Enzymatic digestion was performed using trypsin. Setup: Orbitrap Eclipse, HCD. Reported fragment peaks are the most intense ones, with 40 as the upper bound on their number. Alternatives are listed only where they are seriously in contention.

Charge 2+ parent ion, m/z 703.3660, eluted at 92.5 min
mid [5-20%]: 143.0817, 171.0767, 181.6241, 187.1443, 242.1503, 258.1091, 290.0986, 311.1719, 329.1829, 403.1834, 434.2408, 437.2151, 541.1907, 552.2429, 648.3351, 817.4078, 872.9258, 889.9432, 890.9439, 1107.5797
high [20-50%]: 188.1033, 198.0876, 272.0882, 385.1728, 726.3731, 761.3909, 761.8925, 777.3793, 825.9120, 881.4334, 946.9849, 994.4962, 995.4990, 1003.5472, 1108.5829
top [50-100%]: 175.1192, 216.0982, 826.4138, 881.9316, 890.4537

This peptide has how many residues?
Number of residues: 12.

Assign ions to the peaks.
| m/z | ion |
|---|---|
| 1003.5472 | y8 |
| 272.0882 | b3-H2O |
| 777.3793 | y6 |
| 385.1728 | b4-H2O |
| 403.1834 | b4 |
| 290.0986 | b3 |
| 434.2408 | y3 |
| 648.3351 | y5 |

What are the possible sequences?
DSSLLLEDVTWK
ID confidence: 0.99
Further peaks fit a co-eluting peptide: NTLQEANDILSNLKDFDR, charge 3, m/z 702.69; its peaks: y1 175.1192, b2 216.0982, b3 329.1829, y3 437.2151, y4 552.2429, y8 994.4962, y9 1107.5797